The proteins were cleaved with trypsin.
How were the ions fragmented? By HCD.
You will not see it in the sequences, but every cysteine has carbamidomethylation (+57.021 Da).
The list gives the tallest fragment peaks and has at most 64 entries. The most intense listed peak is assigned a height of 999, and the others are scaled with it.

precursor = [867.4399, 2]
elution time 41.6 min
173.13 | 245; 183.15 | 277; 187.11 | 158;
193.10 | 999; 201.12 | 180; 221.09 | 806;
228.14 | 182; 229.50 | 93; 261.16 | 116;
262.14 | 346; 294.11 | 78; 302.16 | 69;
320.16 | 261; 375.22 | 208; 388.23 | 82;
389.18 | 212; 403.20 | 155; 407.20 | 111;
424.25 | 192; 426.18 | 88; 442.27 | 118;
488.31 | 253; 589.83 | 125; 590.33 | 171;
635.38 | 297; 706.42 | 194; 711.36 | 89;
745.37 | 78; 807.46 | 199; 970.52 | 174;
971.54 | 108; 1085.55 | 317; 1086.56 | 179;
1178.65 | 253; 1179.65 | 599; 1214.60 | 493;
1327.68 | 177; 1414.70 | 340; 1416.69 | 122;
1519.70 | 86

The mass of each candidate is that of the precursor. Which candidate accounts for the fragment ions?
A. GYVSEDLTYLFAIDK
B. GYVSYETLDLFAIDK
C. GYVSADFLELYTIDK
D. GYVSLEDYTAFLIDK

Final answer: D, GYVSLEDYTAFLIDK. Matched b and y ions by option: 9 for A, 8 for B, 7 for C and 14 for D.

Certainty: high, 99%
Peak assignments: 193.10 is a2, 221.09 is b2, 1214.60 is y10, 262.14 is y2, 1414.70 is y12, 1085.55 is y9, 635.38 is y5, 320.16 is b3, 488.31 is y4, 173.13 is internal-SL-CO, 389.18 is b4-H2O, 375.22 is y3, 807.46 is y7, 706.42 is y6, 201.12 is internal-SL, 1327.68 is y11, 970.52 is y8, 187.11 is internal-VS, 261.16 is internal-FL, 407.20 is b4